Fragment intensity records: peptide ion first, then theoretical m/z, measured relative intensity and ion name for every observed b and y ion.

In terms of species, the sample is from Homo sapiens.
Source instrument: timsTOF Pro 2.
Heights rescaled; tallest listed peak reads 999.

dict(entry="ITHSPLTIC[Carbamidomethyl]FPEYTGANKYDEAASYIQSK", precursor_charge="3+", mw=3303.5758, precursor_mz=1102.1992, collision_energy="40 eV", peak_list=[(352.198,434,"b3"),(439.230,659,"b4"),(649.367,264,"b6"),(796.420,207,"y7"),(1023.529,415,"b9"),(1097.536,452,"b19 2+"),(1111.527,999,"y10"),(1170.598,189,"b10"),(1219.570,773,"b21 2+"),(1433.684,754,"y25 2+"),(1477.200,452,"y26 2+")])

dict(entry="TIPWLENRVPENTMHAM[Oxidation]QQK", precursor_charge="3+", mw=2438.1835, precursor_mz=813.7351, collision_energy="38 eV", peak_list=[(379.684,838,"y6 2+"),(498.271,471,"b4"),(552.750,964,"y9 2+"),(621.302,551,"y5"),(665.798,505,"y11 2+"),(758.361,138,"y6"),(793.382,253,"y13 2+"),(889.402,689,"y7"),(914.925,344,"y15 2+"),(971.467,655,"y16 2+"),(990.450,769,"y8"),(1064.507,746,"y17 2+"),(1104.492,459,"y9"),(1109.610,149,"b9"),(1113.033,999,"y18 2+"),(1330.588,655,"y11")])

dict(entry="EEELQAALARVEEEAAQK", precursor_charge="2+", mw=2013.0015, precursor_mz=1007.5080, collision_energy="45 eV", peak_list=[(275.171,353,"y2"),(346.208,154,"y3"),(417.246,999,"y4"),(546.288,584,"y5"),(903.442,184,"y8"),(1059.543,661,"y9"),(1210.643,184,"b11"),(1243.664,384,"y11"),(1468.728,184,"b13")])

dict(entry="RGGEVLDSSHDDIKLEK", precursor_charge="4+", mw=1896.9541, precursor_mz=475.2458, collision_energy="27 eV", peak_list=[(389.239,519,"y3"),(400.194,230,"b4"),(499.262,460,"b5"),(499.269,569,"y8 2+"),(517.334,999,"y4"),(542.785,380,"y9 2+"),(612.346,380,"b6"),(630.419,440,"y5"),(634.779,360,"b12 2+"),(643.815,490,"y11 2+"),(700.357,130,"y12 2+"),(745.445,260,"y6")])

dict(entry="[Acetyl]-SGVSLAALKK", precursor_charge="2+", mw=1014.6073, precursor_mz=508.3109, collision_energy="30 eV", peak_list=[(275.208,200,"y2"),(286.140,60,"b3"),(373.172,154,"b4"),(388.292,204,"y3"),(459.329,352,"y4"),(486.256,49,"b5"),(530.366,696,"y5"),(557.293,49,"b6"),(628.330,82,"b7"),(643.450,414,"y6"),(730.482,999,"y7"),(741.414,43,"b8"),(869.509,8,"b9")])

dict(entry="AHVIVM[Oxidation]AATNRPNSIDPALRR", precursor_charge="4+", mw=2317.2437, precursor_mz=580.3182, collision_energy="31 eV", peak_list=[(209.103,504,"b2"),(258.174,302,"y4 2+"),(306.701,999,"y5 2+"),(308.172,770,"b3"),(420.756,687,"y7 2+"),(421.256,257,"b4"),(515.341,339,"y4"),(520.324,440,"b5"),(569.820,101,"y10 2+"),(612.394,257,"y5"),(667.360,367,"b6"),(755.416,257,"y13 2+"),(790.934,92,"y14 2+"),(826.453,385,"y15 2+"),(899.971,247,"y16 2+"),(949.505,632,"y17 2+"),(994.523,92,"b19 2+")])

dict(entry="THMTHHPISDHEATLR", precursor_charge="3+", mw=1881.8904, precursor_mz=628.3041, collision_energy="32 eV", peak_list=[(370.154,376,"b3"),(373.164,248,"b6 2+"),(389.251,344,"y3"),(460.288,503,"y4"),(464.728,280,"y8 2+"),(521.270,488,"y9 2+"),(569.796,536,"y10 2+"),(579.261,368,"b10 2+"),(589.330,256,"y5"),(608.261,184,"b5"),(647.791,80,"b11 2+"),(726.389,184,"y6"),(745.320,320,"b6"),(757.379,999,"y13 2+"),(822.899,352,"y14 2+"),(841.416,440,"y7"),(842.373,160,"b7"),(928.448,160,"y8"),(1138.585,80,"y10")])